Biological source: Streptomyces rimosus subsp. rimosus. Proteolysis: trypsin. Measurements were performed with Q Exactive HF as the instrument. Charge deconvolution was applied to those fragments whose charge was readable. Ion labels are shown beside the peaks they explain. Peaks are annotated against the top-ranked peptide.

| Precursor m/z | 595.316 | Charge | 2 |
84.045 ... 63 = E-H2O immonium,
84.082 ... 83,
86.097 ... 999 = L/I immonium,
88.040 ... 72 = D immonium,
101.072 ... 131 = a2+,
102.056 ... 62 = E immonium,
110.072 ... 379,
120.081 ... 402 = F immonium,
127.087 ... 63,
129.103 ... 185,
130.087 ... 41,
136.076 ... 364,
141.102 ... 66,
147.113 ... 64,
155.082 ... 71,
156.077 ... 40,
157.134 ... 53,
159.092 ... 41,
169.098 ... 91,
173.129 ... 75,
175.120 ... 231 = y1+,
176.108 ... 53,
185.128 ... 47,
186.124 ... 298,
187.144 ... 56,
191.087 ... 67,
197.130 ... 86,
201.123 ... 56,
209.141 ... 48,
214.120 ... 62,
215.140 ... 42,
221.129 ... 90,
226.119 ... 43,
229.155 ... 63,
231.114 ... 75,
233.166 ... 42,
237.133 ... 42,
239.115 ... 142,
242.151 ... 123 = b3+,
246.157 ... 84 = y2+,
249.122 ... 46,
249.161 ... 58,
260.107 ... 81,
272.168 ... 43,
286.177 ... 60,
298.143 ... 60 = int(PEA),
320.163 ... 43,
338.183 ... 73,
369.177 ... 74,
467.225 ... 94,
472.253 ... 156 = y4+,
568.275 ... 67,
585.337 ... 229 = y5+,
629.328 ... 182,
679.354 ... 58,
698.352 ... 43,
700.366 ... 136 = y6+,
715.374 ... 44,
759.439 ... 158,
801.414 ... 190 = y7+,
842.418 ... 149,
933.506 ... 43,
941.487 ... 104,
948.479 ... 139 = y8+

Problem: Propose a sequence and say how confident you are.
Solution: GALFTDLPEAR
Certainty: 0.99
Not ruled out: -

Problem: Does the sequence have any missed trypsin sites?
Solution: None.